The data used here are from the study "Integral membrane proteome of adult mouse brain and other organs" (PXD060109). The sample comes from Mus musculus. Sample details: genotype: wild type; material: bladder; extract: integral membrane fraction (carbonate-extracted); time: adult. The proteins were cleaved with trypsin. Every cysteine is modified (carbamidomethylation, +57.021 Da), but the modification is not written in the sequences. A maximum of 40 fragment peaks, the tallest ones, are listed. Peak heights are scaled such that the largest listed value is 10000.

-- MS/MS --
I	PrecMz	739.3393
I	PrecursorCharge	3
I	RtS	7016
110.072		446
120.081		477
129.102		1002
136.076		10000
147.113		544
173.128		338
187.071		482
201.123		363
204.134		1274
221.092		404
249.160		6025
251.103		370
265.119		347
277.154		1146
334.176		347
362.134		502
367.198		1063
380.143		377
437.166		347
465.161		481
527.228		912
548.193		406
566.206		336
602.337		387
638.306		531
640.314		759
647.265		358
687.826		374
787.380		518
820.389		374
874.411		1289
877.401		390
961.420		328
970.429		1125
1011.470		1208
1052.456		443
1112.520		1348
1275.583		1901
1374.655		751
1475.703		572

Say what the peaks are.
y1 +K (147.113) | y2 +G (204.134) | y3 +Y (367.198) | y4 +C (527.228) | y5 +L (640.314) | y6 +F (787.380) | y7 +S (874.411) | y8 +H (1011.470) | y9 +T (1112.520) | y10 +Y (1275.583) | y11 +V (1374.655) | y11++ (687.826) | y12 +T (1475.703) | y14++ +DY (877.401) | y16++ +GE (970.429) | b2 +LY (277.154) | b3 +G (334.176) | y1-H2O (129.102) | y16-H2O++ (961.420) | a2 (249.160) | internal TV-CO (173.128) | internal GE (187.071) | internal TV (201.123) | internal YG (221.092) | internal YT (265.119) | internal DYT-H2O (362.134) | internal DYT (380.143) | internal YGED (465.161) | imm H (110.072) | imm F (120.081) | imm Y (136.076)

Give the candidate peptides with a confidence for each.
LYGEDYTVYTHSFLCYGK - very high, 99%

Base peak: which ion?
mz=136.076; ion=imm Y; description=the immonium ion of tyrosine

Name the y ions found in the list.
y1, y2, y3, y4, y5, y6, y7, y8, y9, y10, y11, y12, y14 and y16.